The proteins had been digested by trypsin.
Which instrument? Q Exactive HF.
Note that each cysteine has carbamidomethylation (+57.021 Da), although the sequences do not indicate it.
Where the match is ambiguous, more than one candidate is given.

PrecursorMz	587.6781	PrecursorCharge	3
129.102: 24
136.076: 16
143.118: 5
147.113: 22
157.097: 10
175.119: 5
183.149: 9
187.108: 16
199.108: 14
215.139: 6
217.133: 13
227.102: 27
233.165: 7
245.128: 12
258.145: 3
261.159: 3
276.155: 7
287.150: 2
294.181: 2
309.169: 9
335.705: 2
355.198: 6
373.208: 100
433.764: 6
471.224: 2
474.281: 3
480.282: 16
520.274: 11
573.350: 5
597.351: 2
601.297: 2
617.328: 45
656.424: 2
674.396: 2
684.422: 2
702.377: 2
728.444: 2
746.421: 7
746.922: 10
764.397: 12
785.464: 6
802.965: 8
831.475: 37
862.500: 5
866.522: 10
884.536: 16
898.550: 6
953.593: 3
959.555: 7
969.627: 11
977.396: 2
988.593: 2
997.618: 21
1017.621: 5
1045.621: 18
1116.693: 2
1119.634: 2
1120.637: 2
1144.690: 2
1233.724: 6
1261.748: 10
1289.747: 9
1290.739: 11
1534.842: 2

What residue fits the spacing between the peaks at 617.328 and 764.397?
The match is phenylalanine (F): gap 147.069, residue mass 147.068.

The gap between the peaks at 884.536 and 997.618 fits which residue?
A gap of 113.082 fits leucine or isoleucine (L/I), residue mass 113.084.

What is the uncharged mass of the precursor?
The calculation (m/z − 1.00728) × 3 returns 1760.012 Da.

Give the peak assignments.
  147.113 y1
  276.155 y2
  373.208 y3
  187.108 y3^2+
  520.274 y4
  617.328 y5
  309.169 y5^2+
  764.397 y6
  746.421 y12^2+
  802.965 y13^2+
  831.475 y14^2+
  157.097 b2
  573.350 b5
  335.705 b6^2+
  884.536 b8
  997.618 b9
  1144.690 b10
  258.145 y2-H2O
  355.198 y3-H2O
  866.522 b8-H2O
  433.764 b8-H2O^2+
  129.102 a2
  969.627 a9
  1116.693 a10
  199.108 internal PE-CO
  215.139 internal IT
  217.133 internal FP-CO
  227.102 internal PE
  233.165 internal LF-CO
  245.128 internal FP
  261.159 internal LF
  471.224 internal PFPE
  474.281 internal GLFR
  746.922 y12^2+ M+1

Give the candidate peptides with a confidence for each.
VGLFRPITLFPFPEK
Reliability: very strong, 99%

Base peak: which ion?
m/z 373.208 is assigned as y3, that is, the last 3 residues (PEK), charge 1+.

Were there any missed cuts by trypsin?
It has none.